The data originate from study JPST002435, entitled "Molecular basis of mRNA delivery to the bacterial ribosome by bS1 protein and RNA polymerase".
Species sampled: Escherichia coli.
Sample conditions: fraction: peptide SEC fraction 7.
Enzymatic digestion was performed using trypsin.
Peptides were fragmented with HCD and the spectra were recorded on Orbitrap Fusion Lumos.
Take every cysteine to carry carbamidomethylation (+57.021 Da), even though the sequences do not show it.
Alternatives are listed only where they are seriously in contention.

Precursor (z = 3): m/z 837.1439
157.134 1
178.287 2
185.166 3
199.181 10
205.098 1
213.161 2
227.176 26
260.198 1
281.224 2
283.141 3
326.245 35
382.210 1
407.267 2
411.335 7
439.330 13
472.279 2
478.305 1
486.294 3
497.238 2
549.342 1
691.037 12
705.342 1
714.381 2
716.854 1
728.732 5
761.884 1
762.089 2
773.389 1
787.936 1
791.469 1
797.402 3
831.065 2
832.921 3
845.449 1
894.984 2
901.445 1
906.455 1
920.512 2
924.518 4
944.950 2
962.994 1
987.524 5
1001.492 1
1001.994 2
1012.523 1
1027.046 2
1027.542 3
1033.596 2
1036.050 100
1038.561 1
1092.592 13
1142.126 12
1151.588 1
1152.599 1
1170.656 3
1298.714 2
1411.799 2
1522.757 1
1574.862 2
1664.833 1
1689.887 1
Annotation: y2 (260.198), y3 (407.267), y4 (478.305), y5 (549.342), y7 (791.469), y8 (920.512), y9 (1033.596), y10 (1170.656), y11 (1298.714), y12 (1411.799), y13 (1574.862), y13 2+ (787.936), y14 (1689.887), y14 2+ (845.449), y15 2+ (894.984), y17 2+ (987.524), y18 2+ (1036.050), y19 2+ (1092.592), y19 3+ (728.732), y20 2+ (1142.126), b2 (227.176), b3 (326.245), b4 (439.330), y18-H2O 2+ (1027.046), y18-NH3 2+ (1027.542), a2 (199.181), a4 (411.335), int. LV-CO (185.166), int. LV (213.161), int. PGQ (283.141), int. PGQV (382.210), int. PGQVD (497.238)
Interpretation: LLVIPGQVDYLQHIEELAAFIK (confidence 0.99)
Chemical formula: C119H189N27O32
Calculated mass: 2508.3992 Da
Matched intensity: 81%
Backbone bonds with an ion: 17 of 21
Source protein: Putative glycyl-radical enzyme activating enzyme YjjW (yjjW, P39409)
Protein positions: 212-233
Observed mass: 2508.410 Da
Order taken from the database: G6-Q7, E16-L17, I21-K22